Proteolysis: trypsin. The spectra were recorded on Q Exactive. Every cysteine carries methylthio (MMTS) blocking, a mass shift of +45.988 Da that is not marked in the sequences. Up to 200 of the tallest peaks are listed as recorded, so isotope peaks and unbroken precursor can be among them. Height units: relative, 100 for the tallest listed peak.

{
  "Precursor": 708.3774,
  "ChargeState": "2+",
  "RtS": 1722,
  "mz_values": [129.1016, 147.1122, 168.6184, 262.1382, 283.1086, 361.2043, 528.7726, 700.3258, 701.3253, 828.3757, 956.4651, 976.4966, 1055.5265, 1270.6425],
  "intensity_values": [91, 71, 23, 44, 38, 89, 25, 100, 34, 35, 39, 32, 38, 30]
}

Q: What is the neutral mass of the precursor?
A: M = (m/z − 1.00728) × 2 = 1414.740 Da.

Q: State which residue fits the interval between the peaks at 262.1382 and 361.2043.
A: They sit 99.0661 apart, and that matches valine (V) (residue mass 99.0684).

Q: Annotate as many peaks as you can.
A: 129.1016 is y1-H2O | 147.1122 is y1 | 262.1382 is y2 | 361.2043 is y3 | 700.3258 is b6 | 701.3253 is b6 13C | 828.3757 is b7 | 956.4651 is b8 | 1055.5265 is b9

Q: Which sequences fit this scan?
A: AERVEDQKVVDK - 99%